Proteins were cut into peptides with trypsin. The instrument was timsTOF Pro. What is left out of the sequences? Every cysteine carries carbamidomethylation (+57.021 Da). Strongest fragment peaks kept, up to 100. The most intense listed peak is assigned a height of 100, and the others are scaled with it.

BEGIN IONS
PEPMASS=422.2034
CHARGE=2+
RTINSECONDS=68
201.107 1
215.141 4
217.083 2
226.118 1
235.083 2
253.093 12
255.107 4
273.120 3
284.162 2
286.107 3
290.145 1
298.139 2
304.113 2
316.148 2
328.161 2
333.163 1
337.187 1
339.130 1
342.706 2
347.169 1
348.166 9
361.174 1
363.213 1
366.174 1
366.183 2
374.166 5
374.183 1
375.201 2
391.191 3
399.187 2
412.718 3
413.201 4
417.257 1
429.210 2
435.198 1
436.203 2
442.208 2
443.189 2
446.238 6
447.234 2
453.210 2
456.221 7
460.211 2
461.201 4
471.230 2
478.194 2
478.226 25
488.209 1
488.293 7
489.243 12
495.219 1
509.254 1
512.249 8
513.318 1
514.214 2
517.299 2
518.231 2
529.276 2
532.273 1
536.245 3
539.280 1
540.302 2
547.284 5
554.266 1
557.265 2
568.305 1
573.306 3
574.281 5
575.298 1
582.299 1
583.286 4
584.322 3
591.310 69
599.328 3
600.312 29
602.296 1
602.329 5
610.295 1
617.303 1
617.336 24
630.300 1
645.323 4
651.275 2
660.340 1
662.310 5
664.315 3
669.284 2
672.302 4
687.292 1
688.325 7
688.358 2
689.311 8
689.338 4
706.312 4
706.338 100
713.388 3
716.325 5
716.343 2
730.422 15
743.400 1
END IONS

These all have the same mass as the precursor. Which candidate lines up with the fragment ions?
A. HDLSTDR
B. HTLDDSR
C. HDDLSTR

The answer is A.

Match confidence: confident, 99%
Matched peaks:
ion	m/z
int. TD	217.083
b2-H2O+	235.083
b2+	253.093
y2-NH3+	273.120
y2+	290.145
int. DLS-H2O	298.139
int. STD	304.113
int. DLS	316.148
b3-H2O+	348.166
b3+	366.174
y3-NH3+	374.166
y3+	391.191
parent-H2O++	413.201
b4-H2O+	435.198
b4+	453.210
y4-H2O+	460.211
y4-NH3+	461.201
y4+	478.226
b5-H2O+	536.245
y5-H2O+	573.306
y5-NH3+	574.281
y5+	591.310
b6-H2O+	651.275
b6+	669.284
y6-H2O+	688.325
y6-NH3+	689.311
y6+	706.338